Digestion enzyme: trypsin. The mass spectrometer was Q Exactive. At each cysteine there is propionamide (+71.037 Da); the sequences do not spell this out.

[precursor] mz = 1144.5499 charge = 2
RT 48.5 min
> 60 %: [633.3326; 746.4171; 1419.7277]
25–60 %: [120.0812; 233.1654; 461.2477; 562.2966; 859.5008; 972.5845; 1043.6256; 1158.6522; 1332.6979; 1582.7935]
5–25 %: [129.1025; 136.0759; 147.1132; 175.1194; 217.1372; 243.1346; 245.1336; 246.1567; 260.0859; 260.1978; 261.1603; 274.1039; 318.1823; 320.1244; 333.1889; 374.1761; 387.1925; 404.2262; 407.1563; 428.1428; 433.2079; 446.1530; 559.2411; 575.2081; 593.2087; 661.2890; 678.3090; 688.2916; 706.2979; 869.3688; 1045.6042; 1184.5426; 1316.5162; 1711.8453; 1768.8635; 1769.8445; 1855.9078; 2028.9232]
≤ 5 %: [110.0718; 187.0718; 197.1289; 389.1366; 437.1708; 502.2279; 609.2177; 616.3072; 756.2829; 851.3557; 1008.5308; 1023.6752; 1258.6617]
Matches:
1. LFGDSGEYSCDALIIATGASAR: 0.99
Modifications: only the fixed ones
Elemental formula: C98H154N26O35S
Monoisotopic mass: 2287.0791 Da
Error: +2.7 ppm
Backbone bonds with an ion: 20 of 21
Observed mass: 2287.085 Da
Residues whose order the peaks leave open: L1-F2
Annotated peaks: {"633.3326": "y7", "746.4171": "y8", "1419.7277": "y14", "859.5008": "y9", "1582.7935": "y15", "562.2966": "y6", "1332.6979": "y13", "461.2477": "y5", "1043.6256": "y11", "233.1654": "a2", "972.5845": "y10", "1158.6522": "y12", "120.0812": "immonium F", "175.1194": "y1", "261.1603": "b2", "320.1244": "int. FGD", "1768.8635": "y17", "333.1889": "y3", "274.1039": "int. SGE", "136.0759": "immonium Y", "433.2079": "b4", "260.0859": "int. GDS", "1711.8453": "y16", "688.2916": "b7-H2O", "318.1823": "b3", "404.2262": "y4", "1316.5162": "b12", "869.3688": "b8", "407.1563": "int. FGDS", "246.1567": "y2", "187.0718": "int. GE", "851.3557": "b8-H2O", "437.1708": "int. SGEY", "616.3072": "y7-NH3", "502.2279": "b5-H2O"}